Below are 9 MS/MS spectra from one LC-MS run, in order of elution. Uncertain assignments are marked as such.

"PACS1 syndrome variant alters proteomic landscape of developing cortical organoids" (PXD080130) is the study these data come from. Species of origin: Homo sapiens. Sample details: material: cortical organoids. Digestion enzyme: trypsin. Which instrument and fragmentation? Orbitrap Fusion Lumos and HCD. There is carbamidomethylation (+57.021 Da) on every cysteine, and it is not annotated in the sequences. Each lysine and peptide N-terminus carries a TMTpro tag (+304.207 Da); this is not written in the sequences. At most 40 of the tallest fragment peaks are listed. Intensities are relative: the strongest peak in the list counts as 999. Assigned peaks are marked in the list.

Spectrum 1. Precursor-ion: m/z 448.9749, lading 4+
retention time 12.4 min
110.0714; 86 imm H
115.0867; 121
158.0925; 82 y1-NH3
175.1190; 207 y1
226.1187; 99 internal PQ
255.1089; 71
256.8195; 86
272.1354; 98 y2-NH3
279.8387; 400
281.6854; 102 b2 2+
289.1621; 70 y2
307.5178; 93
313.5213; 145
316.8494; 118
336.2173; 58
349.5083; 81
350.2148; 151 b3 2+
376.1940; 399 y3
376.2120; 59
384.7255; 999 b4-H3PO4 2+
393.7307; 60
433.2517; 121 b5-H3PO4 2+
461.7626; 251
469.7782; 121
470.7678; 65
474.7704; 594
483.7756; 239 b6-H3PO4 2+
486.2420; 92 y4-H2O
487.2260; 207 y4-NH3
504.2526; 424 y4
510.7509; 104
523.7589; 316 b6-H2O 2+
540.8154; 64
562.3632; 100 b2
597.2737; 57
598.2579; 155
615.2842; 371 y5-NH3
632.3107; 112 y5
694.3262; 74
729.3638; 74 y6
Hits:
#1 TRHS(+79.97)PTPQQSNR | 98%
Modifications: phosphorylation on S4
Calculated monoisotopic mass: 1791.8702 Da
Taxon: Homo sapiens

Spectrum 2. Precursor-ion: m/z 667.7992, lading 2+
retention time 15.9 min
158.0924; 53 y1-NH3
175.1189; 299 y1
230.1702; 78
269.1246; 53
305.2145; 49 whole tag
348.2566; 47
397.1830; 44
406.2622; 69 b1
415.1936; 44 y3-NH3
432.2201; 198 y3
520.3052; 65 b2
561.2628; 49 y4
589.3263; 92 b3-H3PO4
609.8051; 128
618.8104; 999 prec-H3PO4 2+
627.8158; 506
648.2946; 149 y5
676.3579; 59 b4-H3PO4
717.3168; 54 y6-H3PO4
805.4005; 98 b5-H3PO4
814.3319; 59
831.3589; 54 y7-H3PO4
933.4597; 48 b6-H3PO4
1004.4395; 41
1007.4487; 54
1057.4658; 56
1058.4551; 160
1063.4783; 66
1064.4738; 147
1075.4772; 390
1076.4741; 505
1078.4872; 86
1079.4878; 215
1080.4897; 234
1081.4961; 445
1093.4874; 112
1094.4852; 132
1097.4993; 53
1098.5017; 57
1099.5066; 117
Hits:
#1 TNS(+79.97)SEQER | 95%
Modifications: phosphorylation on S3
Calculated monoisotopic mass: 1333.5836 Da
Taxon: Homo sapiens

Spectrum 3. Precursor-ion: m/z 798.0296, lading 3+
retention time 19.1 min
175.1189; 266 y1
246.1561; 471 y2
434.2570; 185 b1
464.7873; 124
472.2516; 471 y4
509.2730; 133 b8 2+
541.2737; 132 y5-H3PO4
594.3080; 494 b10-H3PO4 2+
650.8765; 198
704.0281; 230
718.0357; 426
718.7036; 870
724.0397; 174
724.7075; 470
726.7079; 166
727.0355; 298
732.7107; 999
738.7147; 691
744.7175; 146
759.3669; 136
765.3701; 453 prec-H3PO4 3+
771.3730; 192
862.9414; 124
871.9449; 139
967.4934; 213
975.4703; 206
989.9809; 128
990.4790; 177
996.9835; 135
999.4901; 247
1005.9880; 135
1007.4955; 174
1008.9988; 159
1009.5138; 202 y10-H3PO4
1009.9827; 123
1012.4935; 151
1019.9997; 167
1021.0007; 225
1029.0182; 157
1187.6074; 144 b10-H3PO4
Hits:
#1 EGQGGAGRTS(+79.97)PGGRTS(+79.97)PEAR | 80%
#2 EGQGGAGRTS(+79.97)PGGRT(+79.97)SPEAR | 5%
#3 anything else | 15%
Taxon: Homo sapiens

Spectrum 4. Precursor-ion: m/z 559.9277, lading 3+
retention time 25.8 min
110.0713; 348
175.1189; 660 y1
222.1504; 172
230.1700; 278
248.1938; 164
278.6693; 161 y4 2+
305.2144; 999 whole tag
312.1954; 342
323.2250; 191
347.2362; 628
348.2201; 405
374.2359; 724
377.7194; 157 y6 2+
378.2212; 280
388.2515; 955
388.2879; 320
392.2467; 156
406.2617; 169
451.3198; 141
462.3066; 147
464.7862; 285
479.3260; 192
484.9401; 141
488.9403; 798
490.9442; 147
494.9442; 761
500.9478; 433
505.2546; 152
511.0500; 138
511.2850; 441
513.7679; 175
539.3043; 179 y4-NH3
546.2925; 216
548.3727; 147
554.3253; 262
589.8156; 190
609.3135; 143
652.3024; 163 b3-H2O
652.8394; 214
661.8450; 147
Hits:
#1 S(+79.97)PTSS(+79.97)PTPQRR | 45%
#2 S(+79.97)PT(+79.97)SSPTPQRR | 15%
#3 S(+79.97)PTS(+79.97)SPTPQRR | 10%
#4 SPTS(+79.97)S(+79.97)PTPQRR | 5%
#5 anything else | 25%

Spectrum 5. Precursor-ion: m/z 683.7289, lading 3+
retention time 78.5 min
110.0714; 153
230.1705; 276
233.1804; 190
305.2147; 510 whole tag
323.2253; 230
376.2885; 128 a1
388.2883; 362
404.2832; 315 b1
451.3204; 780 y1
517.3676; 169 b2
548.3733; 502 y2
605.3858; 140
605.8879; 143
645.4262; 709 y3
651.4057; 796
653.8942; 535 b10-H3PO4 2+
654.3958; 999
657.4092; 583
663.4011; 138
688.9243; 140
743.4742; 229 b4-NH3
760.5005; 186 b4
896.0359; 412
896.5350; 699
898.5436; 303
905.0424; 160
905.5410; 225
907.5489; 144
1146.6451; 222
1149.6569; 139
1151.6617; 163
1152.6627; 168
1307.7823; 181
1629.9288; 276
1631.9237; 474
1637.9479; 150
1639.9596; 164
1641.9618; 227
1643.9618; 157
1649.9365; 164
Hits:
#1 VISRPPPSVS(+79.97)PPK | 95%
Modifications: phosphorylation on S10
Calculated monoisotopic mass: 2048.1681 Da
Taxon: Homo sapiens

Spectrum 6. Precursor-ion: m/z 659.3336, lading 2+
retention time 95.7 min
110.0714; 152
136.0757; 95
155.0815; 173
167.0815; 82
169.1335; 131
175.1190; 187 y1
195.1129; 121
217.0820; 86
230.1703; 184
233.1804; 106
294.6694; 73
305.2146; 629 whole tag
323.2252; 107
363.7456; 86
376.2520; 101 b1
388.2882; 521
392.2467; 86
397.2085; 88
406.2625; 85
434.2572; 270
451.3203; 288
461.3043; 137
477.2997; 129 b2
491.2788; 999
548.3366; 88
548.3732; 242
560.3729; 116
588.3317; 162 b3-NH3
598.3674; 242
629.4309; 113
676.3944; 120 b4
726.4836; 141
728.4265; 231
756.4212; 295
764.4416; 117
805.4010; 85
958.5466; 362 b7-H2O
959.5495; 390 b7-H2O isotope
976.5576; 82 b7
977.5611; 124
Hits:
#1 ATQARGSS(+79.97)R | 80%
#2 ATQARGS(+79.97)SR | 10%
Taxon: Homo sapiens

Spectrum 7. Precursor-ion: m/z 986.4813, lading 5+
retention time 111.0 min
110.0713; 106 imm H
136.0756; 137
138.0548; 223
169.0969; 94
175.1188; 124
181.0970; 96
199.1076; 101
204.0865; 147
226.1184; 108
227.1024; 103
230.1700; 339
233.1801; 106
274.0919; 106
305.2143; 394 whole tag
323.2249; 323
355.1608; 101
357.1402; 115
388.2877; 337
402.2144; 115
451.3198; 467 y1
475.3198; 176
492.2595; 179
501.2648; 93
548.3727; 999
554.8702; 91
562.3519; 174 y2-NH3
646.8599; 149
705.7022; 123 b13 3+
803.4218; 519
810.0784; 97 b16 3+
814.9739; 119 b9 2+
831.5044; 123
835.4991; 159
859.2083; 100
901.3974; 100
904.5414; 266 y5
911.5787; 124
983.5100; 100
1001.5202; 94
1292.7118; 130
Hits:
#1 LKNGFPHPEPDCNPSEAASEESNS(+79.97)EIEQEIPVEQK | 15%
#2 LKNGFPHPEPDCNPSEAAS(+79.97)EESNSEIEQEIPVEQK | 15%
#3 LKNGFPHPEPDCNPSEAASEES(+79.97)NSEIEQEIPVEQK | 15%
#4 LKNGFPHPEPDCNPS(+79.97)EAASEESNSEIEQEIPVEQK | 15%
#5 anything else | 40%

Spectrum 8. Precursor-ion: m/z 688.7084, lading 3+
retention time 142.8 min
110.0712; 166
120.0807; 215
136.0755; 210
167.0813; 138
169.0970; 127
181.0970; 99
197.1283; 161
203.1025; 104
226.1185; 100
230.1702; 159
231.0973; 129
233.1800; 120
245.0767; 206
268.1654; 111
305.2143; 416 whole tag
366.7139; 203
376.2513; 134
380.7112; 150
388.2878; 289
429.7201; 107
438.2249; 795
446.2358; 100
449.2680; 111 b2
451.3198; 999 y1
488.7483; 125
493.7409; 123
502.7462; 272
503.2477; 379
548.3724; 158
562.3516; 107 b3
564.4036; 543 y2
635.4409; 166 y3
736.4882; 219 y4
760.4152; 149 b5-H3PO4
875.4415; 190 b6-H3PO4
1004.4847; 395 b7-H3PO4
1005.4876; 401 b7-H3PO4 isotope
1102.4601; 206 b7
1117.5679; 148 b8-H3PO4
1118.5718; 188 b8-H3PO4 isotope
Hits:
#1 GSIS(+79.97)EDELITAIK | 99%
Modifications: phosphorylation on S4
Calculated monoisotopic mass: 2063.1048 Da
Taxon: Homo sapiens

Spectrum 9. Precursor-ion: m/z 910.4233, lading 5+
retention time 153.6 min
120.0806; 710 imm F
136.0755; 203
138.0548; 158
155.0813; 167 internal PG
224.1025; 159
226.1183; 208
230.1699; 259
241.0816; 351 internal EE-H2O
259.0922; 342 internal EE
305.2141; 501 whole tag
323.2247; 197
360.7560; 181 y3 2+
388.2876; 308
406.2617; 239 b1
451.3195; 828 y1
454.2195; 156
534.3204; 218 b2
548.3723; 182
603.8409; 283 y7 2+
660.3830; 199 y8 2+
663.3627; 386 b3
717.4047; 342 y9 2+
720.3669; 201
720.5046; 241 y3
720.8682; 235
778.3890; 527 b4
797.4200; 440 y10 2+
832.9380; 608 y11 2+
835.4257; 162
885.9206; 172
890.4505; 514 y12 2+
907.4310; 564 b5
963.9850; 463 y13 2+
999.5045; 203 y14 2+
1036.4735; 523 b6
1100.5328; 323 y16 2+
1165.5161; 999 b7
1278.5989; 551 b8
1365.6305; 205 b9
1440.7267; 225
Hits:
#1 TQEDEEEISTS(+79.97)PGVSEFVSDAFDACNLNQEDLRK | 75%
#2 TQEDEEEISTSPGVS(+79.97)EFVSDAFDACNLNQEDLRK | 15%
#3 TQEDEEEIST(+79.97)SPGVSEFVSDAFDACNLNQEDLRK | 5%
Taxon: Homo sapiens